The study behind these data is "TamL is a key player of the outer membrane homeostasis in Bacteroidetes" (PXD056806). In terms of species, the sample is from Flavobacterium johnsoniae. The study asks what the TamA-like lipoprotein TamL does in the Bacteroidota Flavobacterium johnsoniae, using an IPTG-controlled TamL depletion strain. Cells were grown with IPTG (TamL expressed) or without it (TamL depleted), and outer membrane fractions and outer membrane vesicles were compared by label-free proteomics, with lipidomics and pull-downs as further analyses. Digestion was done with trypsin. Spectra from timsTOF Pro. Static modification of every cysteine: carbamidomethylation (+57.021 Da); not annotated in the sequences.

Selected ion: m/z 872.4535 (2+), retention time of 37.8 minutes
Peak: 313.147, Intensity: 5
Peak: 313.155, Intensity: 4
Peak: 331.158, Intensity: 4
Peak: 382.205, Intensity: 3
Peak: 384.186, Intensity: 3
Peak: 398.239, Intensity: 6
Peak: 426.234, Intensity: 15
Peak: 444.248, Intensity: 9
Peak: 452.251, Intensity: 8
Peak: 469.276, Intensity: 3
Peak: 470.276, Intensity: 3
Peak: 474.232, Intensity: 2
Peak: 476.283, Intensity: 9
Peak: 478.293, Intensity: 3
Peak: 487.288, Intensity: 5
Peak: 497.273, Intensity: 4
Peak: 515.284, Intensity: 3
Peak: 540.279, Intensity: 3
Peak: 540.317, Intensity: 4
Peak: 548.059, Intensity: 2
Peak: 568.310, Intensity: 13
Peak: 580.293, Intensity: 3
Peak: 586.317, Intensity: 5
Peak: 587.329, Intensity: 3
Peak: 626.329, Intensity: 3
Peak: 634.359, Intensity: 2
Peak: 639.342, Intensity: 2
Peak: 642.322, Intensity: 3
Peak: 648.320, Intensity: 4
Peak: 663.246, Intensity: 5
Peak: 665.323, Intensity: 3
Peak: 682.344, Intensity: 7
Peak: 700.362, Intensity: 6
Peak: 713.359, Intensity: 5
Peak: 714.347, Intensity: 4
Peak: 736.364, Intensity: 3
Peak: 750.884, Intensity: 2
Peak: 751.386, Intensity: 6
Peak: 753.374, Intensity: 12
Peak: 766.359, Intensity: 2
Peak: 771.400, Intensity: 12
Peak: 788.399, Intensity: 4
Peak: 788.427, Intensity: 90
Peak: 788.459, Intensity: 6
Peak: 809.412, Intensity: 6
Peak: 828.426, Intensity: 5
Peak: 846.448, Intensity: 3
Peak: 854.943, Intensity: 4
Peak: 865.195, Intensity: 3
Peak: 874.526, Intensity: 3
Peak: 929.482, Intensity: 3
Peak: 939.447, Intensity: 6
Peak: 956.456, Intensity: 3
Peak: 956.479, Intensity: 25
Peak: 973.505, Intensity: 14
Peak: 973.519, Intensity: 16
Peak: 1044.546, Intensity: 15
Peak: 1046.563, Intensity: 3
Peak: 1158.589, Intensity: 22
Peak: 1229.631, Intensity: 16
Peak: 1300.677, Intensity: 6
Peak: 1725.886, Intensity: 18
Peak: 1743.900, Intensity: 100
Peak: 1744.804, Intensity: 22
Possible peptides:
1) SGVSIAANAGQPGSASTIR, probability 0.99
PTMs: none; Formula: C71H122N24O27; Species: Flavobacterium johnsoniae; Measured neutral mass: 1742.892 Da; Termini: one end was not made by the enzyme
What each peak is: b4-H2O (313.147); b4 (331.158); b5-H2O (426.234); b5 (444.248); y4 (476.283); a6 (487.288); b6-H2O (497.273); b6 (515.284); b7-H2O (568.310); b7 (586.317); y6 (634.359); y14-NH3^2 (642.322); b8-H2O (682.344); b8 (700.362); y16^2 (750.884); b9 (771.400); y8 (788.427); b10 (828.426); b11-NH3 (939.447); b11 (956.479); y10 (973.505); y11 (1044.546); y12 (1158.589); y13 (1229.631); y14 (1300.677); p (1743.900)